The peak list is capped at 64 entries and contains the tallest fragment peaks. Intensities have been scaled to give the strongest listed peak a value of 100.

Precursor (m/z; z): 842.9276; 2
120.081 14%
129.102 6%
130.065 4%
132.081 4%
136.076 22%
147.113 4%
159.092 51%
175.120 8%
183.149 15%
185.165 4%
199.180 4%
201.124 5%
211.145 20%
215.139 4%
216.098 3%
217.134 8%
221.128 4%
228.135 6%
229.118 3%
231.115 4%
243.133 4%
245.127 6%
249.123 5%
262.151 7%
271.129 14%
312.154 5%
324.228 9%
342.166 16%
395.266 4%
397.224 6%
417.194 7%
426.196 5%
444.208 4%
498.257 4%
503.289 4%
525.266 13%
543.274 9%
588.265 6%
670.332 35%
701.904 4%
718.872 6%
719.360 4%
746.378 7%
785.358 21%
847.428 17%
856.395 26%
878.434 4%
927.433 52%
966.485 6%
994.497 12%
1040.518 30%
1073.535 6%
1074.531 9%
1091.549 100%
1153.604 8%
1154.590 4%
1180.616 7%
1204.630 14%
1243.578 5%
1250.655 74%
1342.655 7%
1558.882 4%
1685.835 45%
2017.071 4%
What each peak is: {"y1 +K": 147.113, "y8": 966.485, "y10 +TL": 1180.616, "b2 +(+27.99)-EL": 271.129, "b3 +A": 342.166, "b6 +YTL": 719.360, "y1-18": 129.102, "b5-18": 588.265, "a2": 243.133, "imm(F)": 120.081, "imm(Y)": 136.076}
Proposed peptide: (+27.99)-ELAYTLENSTLFQK
Chance of being right: 40%

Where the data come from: The biological material was derived from Sordaria macrospora. The study asks which proteins interact with the putative nucleoporin POM33 in Sordaria macrospora, and whether it anchors the STRIPAK complex. TagRFP-T pulldowns from a POM33-TagRFP-T complemented deletion strain were compared with a free TagRFP-T control strain, with three biological replicates in two independent experiments, followed by label-free quantification. Recorded for this sample: material: mycelium; medium: biomalt maize medium (BMM), liquid; time: 3 days growth; extract: anti-TagRFP-T pulldown, in-gel tryptic digest. Proteins were digested with trypsin. The peptides were measured on Q Exactive HF. Note that fragments of known charge are reported as if singly charged.